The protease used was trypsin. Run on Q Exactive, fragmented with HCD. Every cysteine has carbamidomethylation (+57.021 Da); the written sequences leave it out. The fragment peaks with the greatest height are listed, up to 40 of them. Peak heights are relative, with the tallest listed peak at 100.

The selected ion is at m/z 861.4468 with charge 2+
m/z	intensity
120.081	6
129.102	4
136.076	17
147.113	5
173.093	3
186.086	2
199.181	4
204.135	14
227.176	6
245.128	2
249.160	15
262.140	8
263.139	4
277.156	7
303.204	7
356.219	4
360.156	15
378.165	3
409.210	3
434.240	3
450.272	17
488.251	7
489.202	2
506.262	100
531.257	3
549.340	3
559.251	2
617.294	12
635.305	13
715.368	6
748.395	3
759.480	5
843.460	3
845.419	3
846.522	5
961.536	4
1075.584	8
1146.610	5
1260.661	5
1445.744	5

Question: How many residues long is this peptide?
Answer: A total of 17 residues.

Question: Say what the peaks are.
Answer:
147.11: y1 +K
204.14: y2 +G
303.20: y3 +V
450.27: y4 +F
549.34: y5 +V
759.48: y7 +PL
846.52: y8 +S
961.54: y9 +D
1075.58: y10 +N
1146.61: y11 +A
1260.66: y12 +N
1445.74: y15 +GGA
277.16: b2 +YL
129.10: y1-H2O
559.25: b6-NH3
249.16: a2
186.09: int GGA
120.08: imm F
136.08: imm Y

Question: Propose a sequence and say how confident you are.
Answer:
1. YLGGANANDSPLVFVGK, 99%